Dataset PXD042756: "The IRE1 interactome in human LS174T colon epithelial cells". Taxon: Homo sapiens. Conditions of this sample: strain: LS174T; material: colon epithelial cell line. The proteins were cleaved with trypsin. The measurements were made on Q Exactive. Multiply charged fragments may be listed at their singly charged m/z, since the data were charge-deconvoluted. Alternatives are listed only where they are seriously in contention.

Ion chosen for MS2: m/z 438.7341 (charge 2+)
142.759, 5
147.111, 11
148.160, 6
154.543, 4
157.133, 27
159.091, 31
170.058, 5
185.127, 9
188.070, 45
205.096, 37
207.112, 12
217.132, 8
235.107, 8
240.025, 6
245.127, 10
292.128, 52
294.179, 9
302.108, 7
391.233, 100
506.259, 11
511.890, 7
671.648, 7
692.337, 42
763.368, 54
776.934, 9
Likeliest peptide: LAWDPFK, very strong
Molecular formula: C44H61N9O10
Theoretical neutral mass: 875.4541 Da
Error: -0.6 ppm
Share of listed intensity explained: 60%
Bond coverage: 6 of 6
Observed mass: 875.454 Da
Residues whose order the peaks leave open: none
Matched peaks:
mz,ion
147.111,y1
157.133,a2
159.091,imm. W
185.127,b2
217.132,int PF-CO
245.127,int PF
294.179,y2
391.233,y3
506.259,y4
692.337,y5
763.368,y6